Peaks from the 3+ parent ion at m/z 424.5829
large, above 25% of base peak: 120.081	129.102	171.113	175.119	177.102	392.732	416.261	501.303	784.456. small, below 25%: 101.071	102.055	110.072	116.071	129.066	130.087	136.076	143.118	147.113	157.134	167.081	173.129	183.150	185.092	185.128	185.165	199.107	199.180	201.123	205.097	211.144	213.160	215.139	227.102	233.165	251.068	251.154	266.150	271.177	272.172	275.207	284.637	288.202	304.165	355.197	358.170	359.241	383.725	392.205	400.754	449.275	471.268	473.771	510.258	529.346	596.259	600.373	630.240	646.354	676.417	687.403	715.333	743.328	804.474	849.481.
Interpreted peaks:
mz,ion
147.11,y_1 +K
275.21,y_2 +K
501.30,y_4 +PE
251.15,y_4++
600.37,y_5 +V
687.40,y_6 +S
784.46,y_7 +P
392.73,y_7++
449.28,y_8++ +L
205.10,b_2 +GF
304.17,b_3 +V
129.10,y_1-H2O
130.09,y_1-NH3
383.73,y_7-H2O++
177.10,a_2
143.12,int. VA-CO
157.13,int. AL-CO
167.08,int. PS-H2O
171.11,int. VA
183.15,int. LP-CO
185.09,int. PS
185.13,int. AL
199.11,int. PE-CO
211.14,int. LP
227.10,int. PE
355.20,int. PEK
510.26,int. PSVPE
102.06,immonium E
120.08,immonium F
Interpretation: GFVALPSVPEKK (prob. 99%)
Modifications: none; Formula: C60H98N14O16; Calculated monoisotopic mass: 1270.7285 Da; Mass error: -1.3 ppm; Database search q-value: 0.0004; Protein match: ShKT domain-containing protein (pdam_00003790, A0A3M6T4I6); Measured neutral mass: 1270.727 Da; Stretches of unproven order: G1-F2, P9-E10

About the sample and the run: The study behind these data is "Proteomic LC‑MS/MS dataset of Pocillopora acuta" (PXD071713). The sample analysed here came from Pocillopora acuta. Recorded for this sample: material: whole larvae (pool of 10); time: planula larva. Cleavage enzyme: trypsin. Spectra were acquired by HCD fragmentation; the instrument was Q Exactive HF.